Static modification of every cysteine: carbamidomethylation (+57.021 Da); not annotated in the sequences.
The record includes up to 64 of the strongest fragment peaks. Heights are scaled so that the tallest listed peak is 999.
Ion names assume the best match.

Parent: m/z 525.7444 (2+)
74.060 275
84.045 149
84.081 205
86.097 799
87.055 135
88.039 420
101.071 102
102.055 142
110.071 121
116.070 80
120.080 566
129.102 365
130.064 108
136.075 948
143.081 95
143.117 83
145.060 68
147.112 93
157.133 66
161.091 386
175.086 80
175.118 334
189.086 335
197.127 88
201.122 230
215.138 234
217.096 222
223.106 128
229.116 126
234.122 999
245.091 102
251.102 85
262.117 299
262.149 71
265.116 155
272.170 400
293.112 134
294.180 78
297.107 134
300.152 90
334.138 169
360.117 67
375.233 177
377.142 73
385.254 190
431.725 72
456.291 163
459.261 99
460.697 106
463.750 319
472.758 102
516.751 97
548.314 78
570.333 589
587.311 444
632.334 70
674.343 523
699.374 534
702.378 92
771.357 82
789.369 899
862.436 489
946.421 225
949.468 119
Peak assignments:
- 175.12: y1 +R
- 262.15: y2 +S
- 375.23: y3 +L
- 587.31: y5 +PD
- 674.34: y6 +S
- 789.37: y7 +D
- 262.12: b2 +NF
- 377.14: b3 +D
- 771.36: y7-H2O
- 245.09: b2-NH3
- 360.12: b3-NH3
- 87.06: a1
- 234.12: a2
- 86.10: L/I immonium
- 88.04: D immonium
- 120.08: F immonium
Candidate sequences: {"NFDSPDLSR": "firm, 99%"}
Modifications: none
Molecular formula: C44H67N13O17
Calculated mass: 1049.4778 Da
Mass error: -3.4 ppm
Intensity explained: 39%
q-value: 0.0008
Order not fixed by the main ion series: N1-F2, P5-D6

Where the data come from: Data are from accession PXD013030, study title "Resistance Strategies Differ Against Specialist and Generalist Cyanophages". Peptides were generated by digestion with trypsin. MS/MS on Q Exactive, fragmentation by HCD.